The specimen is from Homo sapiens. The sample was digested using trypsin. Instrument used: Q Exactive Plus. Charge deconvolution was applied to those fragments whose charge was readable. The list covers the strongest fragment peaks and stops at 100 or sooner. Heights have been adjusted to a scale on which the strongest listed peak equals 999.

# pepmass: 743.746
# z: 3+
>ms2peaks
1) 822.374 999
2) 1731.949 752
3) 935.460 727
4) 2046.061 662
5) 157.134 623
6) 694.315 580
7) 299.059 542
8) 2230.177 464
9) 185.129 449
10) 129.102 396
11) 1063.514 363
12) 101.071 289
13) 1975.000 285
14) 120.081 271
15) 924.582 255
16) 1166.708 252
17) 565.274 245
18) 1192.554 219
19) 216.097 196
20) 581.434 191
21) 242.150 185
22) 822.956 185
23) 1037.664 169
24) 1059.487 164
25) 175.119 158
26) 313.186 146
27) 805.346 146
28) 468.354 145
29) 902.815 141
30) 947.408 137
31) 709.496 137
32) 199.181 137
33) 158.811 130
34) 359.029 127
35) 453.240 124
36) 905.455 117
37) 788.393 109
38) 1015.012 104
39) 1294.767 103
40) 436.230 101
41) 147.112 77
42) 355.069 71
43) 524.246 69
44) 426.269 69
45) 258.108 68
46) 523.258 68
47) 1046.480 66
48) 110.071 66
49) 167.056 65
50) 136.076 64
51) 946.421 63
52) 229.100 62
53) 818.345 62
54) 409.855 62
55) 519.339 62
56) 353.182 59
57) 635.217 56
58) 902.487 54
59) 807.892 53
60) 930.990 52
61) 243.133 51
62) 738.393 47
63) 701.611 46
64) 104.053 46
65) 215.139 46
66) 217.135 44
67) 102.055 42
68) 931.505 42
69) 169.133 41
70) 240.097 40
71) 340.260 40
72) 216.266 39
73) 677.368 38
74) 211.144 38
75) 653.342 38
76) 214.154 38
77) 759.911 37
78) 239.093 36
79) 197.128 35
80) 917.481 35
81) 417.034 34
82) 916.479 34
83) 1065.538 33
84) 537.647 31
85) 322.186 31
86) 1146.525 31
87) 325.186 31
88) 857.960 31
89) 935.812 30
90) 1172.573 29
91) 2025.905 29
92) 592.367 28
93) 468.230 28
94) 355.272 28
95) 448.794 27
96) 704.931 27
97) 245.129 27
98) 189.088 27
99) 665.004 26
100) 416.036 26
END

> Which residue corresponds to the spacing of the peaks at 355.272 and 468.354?
The residue mass of leucine or isoleucine (L/I) is 113.084, which matches the gap of 113.082.

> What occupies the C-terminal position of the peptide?
That is arginine (R).

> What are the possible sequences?
KLLLLQSQLEQLQEENFR
Certainty: 99%

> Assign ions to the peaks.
{"imm(Q)": 101.071, "imm(E)": 102.055, "imm(F)": 120.081, "b(3)-H2O++": 169.133, "y(1)": 175.119, "y(2)": 322.186, "internal LLL": 340.260, "b(3)": 355.272, "y(3)": 436.230, "y(7)++": 468.230, "b(4)": 468.354, "b(9)++": 519.339, "y(8)-H2O++": 523.258, "y(4)": 565.274, "b(5)": 581.434, "y(5)": 694.315, "b(6)": 709.496, "y(6)-NH3": 805.346, "y(6)": 822.374, "b(8)": 924.582, "y(7)": 935.460, "b(9)": 1037.664, "y(8)-NH3": 1046.480, "y(8)": 1063.514, "b(10)": 1166.708, "y(9)": 1192.554, "b(11)": 1294.767}

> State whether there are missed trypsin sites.
The peptide has 1, after K1.

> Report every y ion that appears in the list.
y1, y2, y3, y4, y5, y6, y7, y8 and y9.